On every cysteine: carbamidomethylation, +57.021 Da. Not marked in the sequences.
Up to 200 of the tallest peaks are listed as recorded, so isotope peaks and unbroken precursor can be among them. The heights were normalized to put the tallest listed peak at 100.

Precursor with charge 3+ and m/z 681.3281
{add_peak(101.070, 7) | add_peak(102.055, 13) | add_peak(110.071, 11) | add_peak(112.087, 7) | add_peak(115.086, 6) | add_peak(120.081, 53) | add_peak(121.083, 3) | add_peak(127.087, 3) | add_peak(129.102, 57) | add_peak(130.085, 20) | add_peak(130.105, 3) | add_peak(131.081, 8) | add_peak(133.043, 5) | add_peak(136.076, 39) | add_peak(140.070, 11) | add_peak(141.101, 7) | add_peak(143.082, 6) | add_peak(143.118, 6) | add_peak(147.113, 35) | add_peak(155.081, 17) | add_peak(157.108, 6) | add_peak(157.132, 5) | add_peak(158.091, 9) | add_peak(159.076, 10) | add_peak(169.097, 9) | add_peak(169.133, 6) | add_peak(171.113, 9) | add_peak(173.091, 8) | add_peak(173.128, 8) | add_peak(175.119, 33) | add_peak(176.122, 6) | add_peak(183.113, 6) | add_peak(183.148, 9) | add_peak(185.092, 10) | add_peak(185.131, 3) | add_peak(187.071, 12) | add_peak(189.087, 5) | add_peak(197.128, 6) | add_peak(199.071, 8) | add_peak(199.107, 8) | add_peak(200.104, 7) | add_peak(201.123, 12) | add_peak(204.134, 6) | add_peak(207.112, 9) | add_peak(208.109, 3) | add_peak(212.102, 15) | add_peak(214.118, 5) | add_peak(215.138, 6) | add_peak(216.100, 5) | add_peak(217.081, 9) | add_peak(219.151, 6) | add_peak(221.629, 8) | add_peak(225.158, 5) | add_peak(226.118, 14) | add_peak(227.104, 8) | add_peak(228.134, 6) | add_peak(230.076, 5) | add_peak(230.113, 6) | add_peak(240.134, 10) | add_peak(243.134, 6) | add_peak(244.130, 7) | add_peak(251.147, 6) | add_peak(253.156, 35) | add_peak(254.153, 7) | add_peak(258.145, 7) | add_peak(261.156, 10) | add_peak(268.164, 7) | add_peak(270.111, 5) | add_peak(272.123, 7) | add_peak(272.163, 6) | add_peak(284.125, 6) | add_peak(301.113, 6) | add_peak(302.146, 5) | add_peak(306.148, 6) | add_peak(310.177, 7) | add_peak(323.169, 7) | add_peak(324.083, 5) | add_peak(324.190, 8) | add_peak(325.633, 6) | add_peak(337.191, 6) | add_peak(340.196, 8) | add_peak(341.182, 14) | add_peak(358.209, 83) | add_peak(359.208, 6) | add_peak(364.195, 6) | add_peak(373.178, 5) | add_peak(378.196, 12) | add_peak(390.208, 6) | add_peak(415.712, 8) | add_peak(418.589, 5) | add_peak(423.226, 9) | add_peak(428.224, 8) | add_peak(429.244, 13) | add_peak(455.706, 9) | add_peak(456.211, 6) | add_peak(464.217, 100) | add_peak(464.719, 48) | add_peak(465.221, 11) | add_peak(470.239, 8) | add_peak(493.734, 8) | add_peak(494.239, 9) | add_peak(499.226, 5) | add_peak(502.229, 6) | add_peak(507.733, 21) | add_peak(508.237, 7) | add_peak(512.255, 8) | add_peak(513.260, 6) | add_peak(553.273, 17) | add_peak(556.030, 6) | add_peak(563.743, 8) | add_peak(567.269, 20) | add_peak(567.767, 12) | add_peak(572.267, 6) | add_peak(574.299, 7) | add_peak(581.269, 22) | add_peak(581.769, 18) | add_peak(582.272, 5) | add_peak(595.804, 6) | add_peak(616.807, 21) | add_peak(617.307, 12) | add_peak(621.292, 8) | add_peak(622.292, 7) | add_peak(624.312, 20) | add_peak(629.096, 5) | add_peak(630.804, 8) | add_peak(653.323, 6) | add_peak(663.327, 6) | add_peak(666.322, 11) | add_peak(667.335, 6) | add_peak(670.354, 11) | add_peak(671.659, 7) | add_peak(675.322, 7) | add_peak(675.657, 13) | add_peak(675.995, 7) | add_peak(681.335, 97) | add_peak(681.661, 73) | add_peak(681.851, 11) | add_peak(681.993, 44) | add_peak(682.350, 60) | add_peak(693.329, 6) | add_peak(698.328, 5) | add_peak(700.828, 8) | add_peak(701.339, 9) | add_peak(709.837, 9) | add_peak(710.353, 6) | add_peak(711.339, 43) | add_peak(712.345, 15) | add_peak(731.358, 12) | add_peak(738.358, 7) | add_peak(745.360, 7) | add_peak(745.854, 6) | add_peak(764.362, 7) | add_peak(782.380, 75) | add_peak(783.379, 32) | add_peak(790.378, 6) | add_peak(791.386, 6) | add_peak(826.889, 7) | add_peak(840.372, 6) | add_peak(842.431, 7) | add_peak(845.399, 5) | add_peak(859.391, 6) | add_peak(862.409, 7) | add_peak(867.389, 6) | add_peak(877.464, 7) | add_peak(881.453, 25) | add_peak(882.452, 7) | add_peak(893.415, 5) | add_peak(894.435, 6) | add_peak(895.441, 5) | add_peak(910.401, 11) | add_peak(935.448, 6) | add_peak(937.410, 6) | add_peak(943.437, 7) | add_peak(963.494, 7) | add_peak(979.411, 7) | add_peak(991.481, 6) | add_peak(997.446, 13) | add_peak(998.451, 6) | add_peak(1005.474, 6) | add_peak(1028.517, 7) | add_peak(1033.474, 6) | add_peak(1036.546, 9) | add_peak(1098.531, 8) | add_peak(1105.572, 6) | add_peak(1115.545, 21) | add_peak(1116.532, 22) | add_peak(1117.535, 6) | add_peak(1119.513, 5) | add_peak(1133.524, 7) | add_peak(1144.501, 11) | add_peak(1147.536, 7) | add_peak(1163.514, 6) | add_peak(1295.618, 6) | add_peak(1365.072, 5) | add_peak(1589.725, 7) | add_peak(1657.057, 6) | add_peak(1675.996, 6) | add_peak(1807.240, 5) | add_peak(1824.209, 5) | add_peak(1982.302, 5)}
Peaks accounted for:
m/z 175.12: y1 +R
m/z 390.21: y4 +ASG
m/z 553.27: y5 +Y
m/z 624.31: y6 +A
m/z 711.34: y7 +S
m/z 782.38: y8 +A
m/z 881.45: y9 +V
m/z 1028.52: y10 +F
m/z 1115.55: y11 +S
m/z 943.44: y18++
m/z 157.11: b2++ +RR
m/z 221.63: b3++ +E
m/z 378.20: b6++ +SPE
m/z 464.22: b8++ +GD
m/z 507.73: b9++ +S
m/z 581.27: b10++ +F
m/z 630.80: b11++ +V
m/z 666.32: b12++ +A
m/z 709.84: b13++ +S
m/z 745.36: b14++ +A
m/z 826.89: b15++ +Y
m/z 862.41: b16++ +A
m/z 158.09: y1-NH3
m/z 302.15: y3-NH3
m/z 373.18: y4-NH3
m/z 693.33: y7-H2O
m/z 764.36: y8-H2O
m/z 1098.53: y11-NH3
m/z 512.26: b4-NH3
m/z 738.36: b6-NH3
m/z 910.40: b8-NH3
m/z 455.71: b8-NH3++
m/z 997.45: b9-NH3
m/z 499.23: b9-NH3++
m/z 1144.50: b10-NH3
m/z 572.27: b10-H2O++
m/z 700.83: b13-H2O++
m/z 675.32: precursor-H2O+++
m/z 675.66: precursor-NH3+++
m/z 131.08: int AS-CO
m/z 143.12: int VA-CO
m/z 159.08: int AS
m/z 171.11: int VA
m/z 185.09: int SP
m/z 187.07: int EG
m/z 189.09: int ES-CO
m/z 199.07: int ES-H2O
m/z 199.11: int PE-CO
m/z 212.10: int ASA-H2O
m/z 216.10: int ASG
m/z 217.08: int ES
m/z 227.10: int PE
m/z 230.11: int ASA
m/z 240.13: int VAS-H2O
m/z 258.15: int VAS
m/z 284.13: int PEG
m/z 306.15: int AYA
m/z 470.24: int RESP
m/z 102.06: imm. E
m/z 112.09: imm. R-NH3
m/z 120.08: imm. F
m/z 136.08: imm. Y
m/z 121.08: imm. F isotope
m/z 176.12: y1 isotope
m/z 456.21: b8-NH3++ isotope
m/z 464.72: b8++ isotope
m/z 465.22: b8++ 2nd isotope
m/z 508.24: b9++ isotope
m/z 513.26: b4-NH3 isotope
m/z 581.77: b10++ isotope
m/z 582.27: b10++ 2nd isotope
m/z 676.00: precursor-NH3+++ isotope
m/z 712.35: y7 isotope
m/z 783.38: y8 isotope
m/z 882.45: y9 isotope
m/z 998.45: b9-NH3 isotope
First choice: RRESPEGDSFVASAYASGR, probability 0.99
PTMs: none | Error: +0.6 ppm | Order taken from the database: S4-E6, G7-D8, S17-G18

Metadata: The sample: run type: standard. Acquired with HCD fragmentation. The peptides are synthetic standards.